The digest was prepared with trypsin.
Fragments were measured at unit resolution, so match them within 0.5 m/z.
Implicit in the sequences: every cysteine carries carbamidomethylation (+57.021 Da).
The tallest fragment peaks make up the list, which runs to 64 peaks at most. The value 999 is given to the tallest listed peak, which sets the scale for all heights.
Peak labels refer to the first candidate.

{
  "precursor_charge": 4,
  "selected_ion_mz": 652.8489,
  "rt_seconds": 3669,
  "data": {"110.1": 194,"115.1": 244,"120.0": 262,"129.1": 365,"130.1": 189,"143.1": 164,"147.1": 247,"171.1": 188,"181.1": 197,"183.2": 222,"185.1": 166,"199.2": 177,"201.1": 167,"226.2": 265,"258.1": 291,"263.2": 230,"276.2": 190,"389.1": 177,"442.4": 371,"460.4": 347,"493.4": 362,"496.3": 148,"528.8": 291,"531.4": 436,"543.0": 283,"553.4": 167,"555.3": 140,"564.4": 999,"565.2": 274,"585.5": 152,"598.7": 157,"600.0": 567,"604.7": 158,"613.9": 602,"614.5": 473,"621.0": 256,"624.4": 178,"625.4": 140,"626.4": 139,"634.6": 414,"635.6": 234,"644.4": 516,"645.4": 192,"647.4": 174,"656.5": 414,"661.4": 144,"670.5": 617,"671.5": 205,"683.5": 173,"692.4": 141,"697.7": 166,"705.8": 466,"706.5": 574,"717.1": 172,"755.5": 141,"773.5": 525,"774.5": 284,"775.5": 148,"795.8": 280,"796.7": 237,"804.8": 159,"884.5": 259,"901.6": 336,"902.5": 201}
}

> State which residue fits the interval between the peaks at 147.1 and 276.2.
The gap comes to 129.1. The residue that fits is glutamate (E), residue mass 129.0.

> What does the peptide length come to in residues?
The peptide is 26 residues long.

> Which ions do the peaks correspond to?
{"564.4": "b12++", "670.5": "b14++", "613.9": "b13++", "600.0": "y11++", "773.5": "y7+", "644.4": "y6+", "705.8": "b15++", "531.4": "y5+", "129.1": "y1-H2O+", "460.4": "y4+", "901.6": "y8+", "774.5": "y7+ isotope", "884.5": "y8-NH3+", "147.1": "y1+", "115.1": "a2+", "902.5": "y8+ isotope", "110.1": "Imm-H", "645.4": "y6+ isotope", "276.2": "y2+", "389.1": "y3+ or b9++", "143.1": "b2+", "661.4": "b14-H2O++", "755.5": "y7-H2O+"}

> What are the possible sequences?
AAGGGNYKGHVDVLAPTVQELAALEK
Match probability: 0.99

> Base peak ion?
The m/z 564.4 peak is b12++, meaning the first 12 residues (AAGGGNYKGHVD), charge 2+.